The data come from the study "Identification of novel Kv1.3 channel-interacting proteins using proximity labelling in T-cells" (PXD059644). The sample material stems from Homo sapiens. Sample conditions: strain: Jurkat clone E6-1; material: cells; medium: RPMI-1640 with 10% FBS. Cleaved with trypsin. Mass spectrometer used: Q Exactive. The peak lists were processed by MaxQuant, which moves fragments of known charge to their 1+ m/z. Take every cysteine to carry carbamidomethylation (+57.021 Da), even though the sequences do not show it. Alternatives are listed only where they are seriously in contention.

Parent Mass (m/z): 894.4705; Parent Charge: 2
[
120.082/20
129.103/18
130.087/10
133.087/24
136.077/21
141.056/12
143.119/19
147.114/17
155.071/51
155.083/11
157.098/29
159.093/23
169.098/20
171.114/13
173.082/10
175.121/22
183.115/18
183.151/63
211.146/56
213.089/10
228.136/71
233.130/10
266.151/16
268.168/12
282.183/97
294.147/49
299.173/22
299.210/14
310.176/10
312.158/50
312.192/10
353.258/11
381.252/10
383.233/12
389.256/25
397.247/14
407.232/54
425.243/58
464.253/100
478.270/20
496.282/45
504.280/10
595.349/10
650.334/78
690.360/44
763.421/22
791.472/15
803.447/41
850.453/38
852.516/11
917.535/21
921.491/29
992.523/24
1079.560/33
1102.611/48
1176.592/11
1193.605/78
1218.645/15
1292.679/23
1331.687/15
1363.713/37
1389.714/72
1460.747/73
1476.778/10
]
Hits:
  (ac)-ATPLAVNSAASLWGPYK: 99%
Mods: acetylation on the N-terminus; Elemental formula: C83H126N20O24; Monoisotopic mass: 1786.9254 Da; Precursor mass error: +0.6 ppm; Intensity explained: 60%; Bonds covered: 14 of 16; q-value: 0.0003; Source protein: Nuclear pore complex protein Nup205 (NUP205, Q92621); Taxon: Homo sapiens; Precursor neutral mass: 1786.926 Da; Residues whose order the peaks leave open: A1-P3
Marked peaks: 464.25 y4, 282.18 PLA internal, 1193.61 y11, 650.33 y5, 183.15 PL-CO internal, 425.24 b4, 211.15 PL internal, 407.23 y3, 312.16 b3, 294.15 b3-H2O, 496.28 b5, 850.45 y7, 1363.71 y13, 1079.56 y10, 921.49 y8, 992.52 y9, 159.09 imm. W, 1292.68 y12, 763.42 y6, 136.08 imm. Y, 478.27 b5-H2O, 143.12 AV-CO internal, 129.10 y1-H2O, 147.11 y1, 397.25 a4, 171.11 AV internal, 383.23 TPLA internal, 155.08 GP internal, 595.35 b6, 310.18 y2, 312.19 TPL internal, 381.25 PLAV internal, 130.09 y1-NH3